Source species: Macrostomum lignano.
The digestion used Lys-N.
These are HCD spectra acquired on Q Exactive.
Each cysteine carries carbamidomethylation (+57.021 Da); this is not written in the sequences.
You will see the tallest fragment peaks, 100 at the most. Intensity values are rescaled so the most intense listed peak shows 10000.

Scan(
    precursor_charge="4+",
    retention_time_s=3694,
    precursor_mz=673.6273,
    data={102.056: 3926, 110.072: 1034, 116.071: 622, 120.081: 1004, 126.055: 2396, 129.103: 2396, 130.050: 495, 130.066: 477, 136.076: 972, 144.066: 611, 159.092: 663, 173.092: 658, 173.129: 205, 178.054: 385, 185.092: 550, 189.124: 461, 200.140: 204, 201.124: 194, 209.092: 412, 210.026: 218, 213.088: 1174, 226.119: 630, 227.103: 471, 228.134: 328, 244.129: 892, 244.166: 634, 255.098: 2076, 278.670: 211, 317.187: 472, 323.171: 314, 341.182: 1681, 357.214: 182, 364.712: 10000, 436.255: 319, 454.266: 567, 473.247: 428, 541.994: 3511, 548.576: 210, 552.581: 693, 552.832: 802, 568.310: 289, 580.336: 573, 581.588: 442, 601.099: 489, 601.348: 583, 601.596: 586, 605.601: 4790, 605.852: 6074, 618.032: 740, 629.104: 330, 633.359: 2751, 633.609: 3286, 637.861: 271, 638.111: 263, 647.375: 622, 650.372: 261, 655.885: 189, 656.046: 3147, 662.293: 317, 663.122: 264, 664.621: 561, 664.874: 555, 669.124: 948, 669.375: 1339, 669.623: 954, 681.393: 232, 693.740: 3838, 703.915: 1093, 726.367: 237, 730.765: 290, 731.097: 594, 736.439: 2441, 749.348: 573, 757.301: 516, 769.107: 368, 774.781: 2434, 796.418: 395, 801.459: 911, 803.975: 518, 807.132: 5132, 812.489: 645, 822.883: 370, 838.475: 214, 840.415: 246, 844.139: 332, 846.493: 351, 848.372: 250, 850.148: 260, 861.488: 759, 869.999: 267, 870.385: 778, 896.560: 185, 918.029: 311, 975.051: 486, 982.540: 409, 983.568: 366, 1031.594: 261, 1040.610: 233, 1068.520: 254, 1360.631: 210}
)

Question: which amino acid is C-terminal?
Glycine, i.e. G.

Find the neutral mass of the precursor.
2690.480 Da. Working: subtract the proton mass 1.00728 from the m/z, then multiply by 4.

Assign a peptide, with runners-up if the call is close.
1) (ac)-TEPDKLNIDSIIARLLEVRGSRPG 99%

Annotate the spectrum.
173.092 -> y2, 473.247 -> y5, 364.712 -> y7(2+), 655.885 -> y12(2+), 812.489 -> y15(2+), 541.994 -> y15(3+), 869.999 -> y16(2+), 580.336 -> y16(3+), 618.032 -> y17(3+), 983.568 -> y18(2+), 656.046 -> y18(3+), 693.740 -> y19(3+), 736.439 -> y20(3+), 774.781 -> y21(3+), 807.132 -> y22(3+), 605.601 -> y22(4+), 850.148 -> y23(3+), 637.861 -> y23(4+), 144.066 -> b1, 726.367 -> b6, 840.415 -> b7, 1068.520 -> b9, 982.540 -> b17(2+), 647.375 -> y12-17(2+), 703.915 -> y13-17(2+), 803.975 -> y15-17(2+), 975.051 -> y18-17(2+), 1031.594 -> y19-17(2+), 255.098 -> b2-18, 796.418 -> b14-17(2+), 116.071 -> a1, 669.124 -> prec-18(4+), 669.375 -> prec-17(4+), 173.129 -> int SI-28, 185.092 -> int PD-28, 200.140 -> int LN-28, 201.124 -> int SI, 209.092 -> int EP-18, 213.088 -> int PD, 227.103 -> int EP, 228.134 -> int LN, 244.129 -> int DK, 341.182 -> int PDK, 357.214 -> int DKL, 454.266 -> int PDKL, 568.310 -> int PDKLN, 681.393 -> int PDKLNI, 102.056 -> imm E, 605.852 -> y22(4+) iso1, 638.111 -> y23(4+) iso1, 669.623 -> prec-17(4+) iso1